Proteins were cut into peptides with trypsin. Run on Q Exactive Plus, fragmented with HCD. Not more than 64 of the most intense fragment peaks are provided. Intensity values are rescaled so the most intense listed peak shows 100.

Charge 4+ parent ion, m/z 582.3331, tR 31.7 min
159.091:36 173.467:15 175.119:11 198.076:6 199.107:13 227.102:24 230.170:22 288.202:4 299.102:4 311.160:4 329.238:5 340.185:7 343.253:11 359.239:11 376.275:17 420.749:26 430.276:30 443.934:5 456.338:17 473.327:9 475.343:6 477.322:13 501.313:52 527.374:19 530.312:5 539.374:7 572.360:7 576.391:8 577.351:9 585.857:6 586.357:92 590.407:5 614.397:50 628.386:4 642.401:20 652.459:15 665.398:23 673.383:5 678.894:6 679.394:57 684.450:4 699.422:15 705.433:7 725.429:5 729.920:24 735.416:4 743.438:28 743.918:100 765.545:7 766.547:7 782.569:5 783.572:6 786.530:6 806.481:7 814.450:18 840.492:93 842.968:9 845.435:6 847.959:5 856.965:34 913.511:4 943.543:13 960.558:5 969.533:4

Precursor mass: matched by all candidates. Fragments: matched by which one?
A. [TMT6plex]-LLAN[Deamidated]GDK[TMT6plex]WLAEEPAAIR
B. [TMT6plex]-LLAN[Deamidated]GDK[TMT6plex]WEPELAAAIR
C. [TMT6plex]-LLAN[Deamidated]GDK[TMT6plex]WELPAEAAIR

B, which is [TMT6plex]-LLAN[Deamidated]GDK[TMT6plex]WEPELAAAIR. The number of matched b and y ions is 14 for A, 22 for B and 17 for C.

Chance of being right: 99%
Fragment matches: 175.119 = y1, 288.202 = y2, 359.239 = y3, 430.276 = y4, 501.313 = y5, 614.397 = y6, 743.438 = y7, 840.492 = y8, 420.749 = y8^2, 969.533 = y9, 842.968 = y13^2, 343.253 = b1, 456.338 = b2, 527.374 = b3, 642.401 = b4, 699.422 = b5, 814.450 = b6, 586.357 = b7^2, 679.394 = b8^2, 743.918 = b9^2, 856.965 = b11^2, 913.511 = b12^2, 725.429 = y7-18, 577.351 = b7-18^2, 847.959 = b11-18^2, 199.107 = int(EP-28), 227.102 = int(EP), 340.185 = int(PEL), 530.312 = int(GDK[TMT6plex]), 673.383 = int(K[TMT6plex]WE), 159.091 = W immonium, 230.170 = whole tag